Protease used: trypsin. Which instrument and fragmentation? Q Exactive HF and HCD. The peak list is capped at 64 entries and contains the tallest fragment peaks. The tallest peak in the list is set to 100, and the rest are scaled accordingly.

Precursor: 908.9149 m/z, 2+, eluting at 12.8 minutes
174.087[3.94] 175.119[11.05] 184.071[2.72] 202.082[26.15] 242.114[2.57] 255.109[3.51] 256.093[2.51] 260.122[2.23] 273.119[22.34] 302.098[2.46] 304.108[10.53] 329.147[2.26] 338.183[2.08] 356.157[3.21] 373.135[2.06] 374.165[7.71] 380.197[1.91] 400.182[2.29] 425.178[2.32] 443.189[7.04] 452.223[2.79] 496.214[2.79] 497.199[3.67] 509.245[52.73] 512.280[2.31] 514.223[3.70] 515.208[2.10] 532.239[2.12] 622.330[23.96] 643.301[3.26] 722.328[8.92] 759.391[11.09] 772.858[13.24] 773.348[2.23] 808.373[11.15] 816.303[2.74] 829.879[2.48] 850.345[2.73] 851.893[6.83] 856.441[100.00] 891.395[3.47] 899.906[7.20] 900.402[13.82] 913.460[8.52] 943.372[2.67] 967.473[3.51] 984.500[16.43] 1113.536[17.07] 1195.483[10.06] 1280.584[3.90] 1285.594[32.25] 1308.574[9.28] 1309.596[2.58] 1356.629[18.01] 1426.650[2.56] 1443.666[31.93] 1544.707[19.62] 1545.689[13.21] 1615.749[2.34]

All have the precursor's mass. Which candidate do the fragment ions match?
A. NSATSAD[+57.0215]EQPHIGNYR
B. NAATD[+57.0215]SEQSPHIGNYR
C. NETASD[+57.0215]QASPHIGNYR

Answer: A (NSATSAD[+57.0215]EQPHIGNYR). The matched b and y ions number 25 for A, 10 for B and 10 for C.

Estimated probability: 90%
Explained peaks: a2 = 174.087, y1 = 175.119, b2-H2O = 184.071, b2 = 202.082, internal-SAT-H2O = 242.114, b3-H2O = 255.109, b3-NH3 = 256.093, internal-SAT = 260.122, b3 = 273.119, internal-D[+57.0215]E = 302.098, y2 = 338.183, b4-H2O = 356.157, internal-AD[+57.0215]E = 373.135, b4 = 374.165, b5-H2O = 443.189, y3 = 452.223, y4 = 509.245, b6-H2O = 514.223, b6-NH3 = 515.208, b6 = 532.239, y5 = 622.330, y10++ = 643.301, y12++ = 722.328, y6 = 759.391, y13++ = 772.858, y14++ = 808.373, b8-NH3 = 816.303, y15++ = 851.893, y7 = 856.441, parent-H2O++ = 899.906, parent-NH3++ = 900.402, b9-H2O = 943.372, y8-NH3 = 967.473, y8 = 984.500, y9 = 1113.536, b11 = 1195.483, a12 = 1280.584, y10 = 1285.594, b12 = 1308.574, y11 = 1356.629, y12-NH3 = 1426.650, y12 = 1443.666, y13 = 1544.707, y14 = 1615.749